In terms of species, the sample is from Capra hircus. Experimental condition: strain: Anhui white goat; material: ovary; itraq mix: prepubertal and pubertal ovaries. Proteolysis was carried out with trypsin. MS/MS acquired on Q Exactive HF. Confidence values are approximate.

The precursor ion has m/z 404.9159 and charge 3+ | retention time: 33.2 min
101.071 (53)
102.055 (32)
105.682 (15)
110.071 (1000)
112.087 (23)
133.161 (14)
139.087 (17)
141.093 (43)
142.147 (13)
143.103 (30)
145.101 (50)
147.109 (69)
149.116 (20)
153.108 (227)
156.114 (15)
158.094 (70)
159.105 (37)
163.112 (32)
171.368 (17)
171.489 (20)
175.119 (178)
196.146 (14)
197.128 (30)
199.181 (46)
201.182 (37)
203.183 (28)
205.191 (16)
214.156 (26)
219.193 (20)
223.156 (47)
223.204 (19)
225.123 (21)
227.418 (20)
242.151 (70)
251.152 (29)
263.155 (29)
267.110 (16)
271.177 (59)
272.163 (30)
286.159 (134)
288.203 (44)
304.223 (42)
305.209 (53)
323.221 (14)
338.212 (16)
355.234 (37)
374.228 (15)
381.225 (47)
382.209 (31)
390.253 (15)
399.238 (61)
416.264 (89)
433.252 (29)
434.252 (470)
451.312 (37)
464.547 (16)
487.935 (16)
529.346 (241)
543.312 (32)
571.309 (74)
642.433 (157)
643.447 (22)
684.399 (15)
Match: (itraq8)-EHLIQLR (confidence 0.99)
Modifications: an iTRAQ 8-plex tag on the N-terminus
Calculated monoisotopic mass: 1211.7293 Da
Intensity explained: 70%
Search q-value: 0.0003
Residues whose order the peaks leave open: none
Peaks accounted for: 101.07 (imm(Q)) | 102.06 (imm(E)) | 110.07 (imm(H)) | 112.09 (imm(R-NH3)) | 158.09 (y1-NH3+) | 175.12 (y1+) | 214.16 (int. IQ-CO) | 223.16 (int. HL-CO) | 242.15 (int. IQ) | 251.15 (int. HL) | 271.18 (y2-NH3+) | 286.16 (b2++) | 288.20 (y2+) | 355.23 (int. LIQ) | 390.25 (y6++) | 399.24 (b4++) | 416.26 (y3+) | 434.25 (b1+) | 529.35 (y4+) | 543.31 (a2+) | 571.31 (b2+) | 642.43 (y5+) | 684.40 (b3+)